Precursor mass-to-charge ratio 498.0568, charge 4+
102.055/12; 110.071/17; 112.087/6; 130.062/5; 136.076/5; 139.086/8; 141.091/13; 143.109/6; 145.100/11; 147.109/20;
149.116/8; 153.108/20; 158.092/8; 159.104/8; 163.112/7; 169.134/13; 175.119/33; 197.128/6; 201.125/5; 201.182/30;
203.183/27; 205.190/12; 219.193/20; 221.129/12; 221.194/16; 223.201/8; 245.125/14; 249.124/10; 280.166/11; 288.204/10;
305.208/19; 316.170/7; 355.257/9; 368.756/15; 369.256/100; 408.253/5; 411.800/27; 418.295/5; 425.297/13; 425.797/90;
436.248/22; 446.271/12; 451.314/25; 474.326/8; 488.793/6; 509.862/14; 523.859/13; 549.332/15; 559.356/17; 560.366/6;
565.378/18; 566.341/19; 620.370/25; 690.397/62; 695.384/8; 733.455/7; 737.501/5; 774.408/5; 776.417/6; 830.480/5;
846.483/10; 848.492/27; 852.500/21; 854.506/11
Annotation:
* 102.06 = immonium E
* 305.21 = intact tag
* 369.26 = b(1)^2
* 425.80 = b(2)^2
* 451.31 = y(1)
* 474.33 = b(3)^2
* 523.86 = b(4)^2
* 565.38 = b(5)-H2O^2
* 566.34 = y(2)
* 695.38 = y(3)
* 737.50 = b(1)
First choice: (itraq8)-K(itraq8)LPVTFEDK(itraq8) (prob. 99%)
Modifications: an iTRAQ 8-plex tag on the N-terminus, an iTRAQ 8-plex tag on K1 and an iTRAQ 8-plex tag on K9; Monoisotopic mass: 1988.2074 Da; Matched intensity: 30%; Cleavages seen: 7 of 8; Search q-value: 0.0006; Residues the ladder does not order: T5-F6

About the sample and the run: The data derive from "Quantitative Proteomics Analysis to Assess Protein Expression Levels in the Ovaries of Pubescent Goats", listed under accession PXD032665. Origin (species): Capra hircus. Protein digestion was performed with trypsin. The mass spectrometer was Q Exactive HF.